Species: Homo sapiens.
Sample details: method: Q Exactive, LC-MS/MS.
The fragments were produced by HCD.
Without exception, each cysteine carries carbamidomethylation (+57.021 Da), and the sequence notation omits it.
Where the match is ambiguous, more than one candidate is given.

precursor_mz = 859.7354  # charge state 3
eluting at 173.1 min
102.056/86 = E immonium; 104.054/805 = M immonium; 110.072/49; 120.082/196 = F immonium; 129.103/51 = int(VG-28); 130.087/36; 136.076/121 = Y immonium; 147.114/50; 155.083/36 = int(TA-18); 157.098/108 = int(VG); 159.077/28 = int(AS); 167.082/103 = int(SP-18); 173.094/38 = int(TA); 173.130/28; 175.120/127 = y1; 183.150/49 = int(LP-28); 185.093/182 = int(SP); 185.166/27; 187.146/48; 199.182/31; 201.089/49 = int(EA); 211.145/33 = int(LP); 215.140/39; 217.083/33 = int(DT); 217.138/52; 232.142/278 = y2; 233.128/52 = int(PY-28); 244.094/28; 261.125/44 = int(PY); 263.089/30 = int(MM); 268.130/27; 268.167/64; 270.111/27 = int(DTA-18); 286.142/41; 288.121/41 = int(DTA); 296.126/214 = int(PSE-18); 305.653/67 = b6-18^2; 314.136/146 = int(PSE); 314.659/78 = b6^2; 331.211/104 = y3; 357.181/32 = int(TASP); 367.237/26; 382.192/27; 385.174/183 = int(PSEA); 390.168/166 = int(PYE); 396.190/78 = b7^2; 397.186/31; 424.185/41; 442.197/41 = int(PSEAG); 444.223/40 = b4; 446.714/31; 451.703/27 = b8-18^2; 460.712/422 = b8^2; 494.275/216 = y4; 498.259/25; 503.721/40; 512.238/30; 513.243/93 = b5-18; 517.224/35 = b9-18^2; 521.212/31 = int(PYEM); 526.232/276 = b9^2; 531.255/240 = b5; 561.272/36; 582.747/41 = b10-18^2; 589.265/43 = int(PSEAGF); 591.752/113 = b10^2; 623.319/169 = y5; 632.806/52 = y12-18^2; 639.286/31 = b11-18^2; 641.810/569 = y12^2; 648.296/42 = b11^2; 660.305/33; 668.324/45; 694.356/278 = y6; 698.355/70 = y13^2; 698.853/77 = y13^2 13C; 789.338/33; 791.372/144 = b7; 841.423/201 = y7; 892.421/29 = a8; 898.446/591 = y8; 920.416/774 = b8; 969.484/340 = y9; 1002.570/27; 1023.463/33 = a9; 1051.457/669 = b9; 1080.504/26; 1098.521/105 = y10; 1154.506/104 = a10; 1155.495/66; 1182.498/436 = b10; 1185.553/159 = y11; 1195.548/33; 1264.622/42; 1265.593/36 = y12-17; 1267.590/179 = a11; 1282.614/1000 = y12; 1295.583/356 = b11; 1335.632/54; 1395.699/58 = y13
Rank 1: RDTASPYEMMLPSEAGFAEYVGR
Certainty: 99%
Modified residues: none
Precursor error: +6.5 ppm
Share of listed intensity explained: 91%
Bond coverage: 19 of 22
Species: Homo sapiens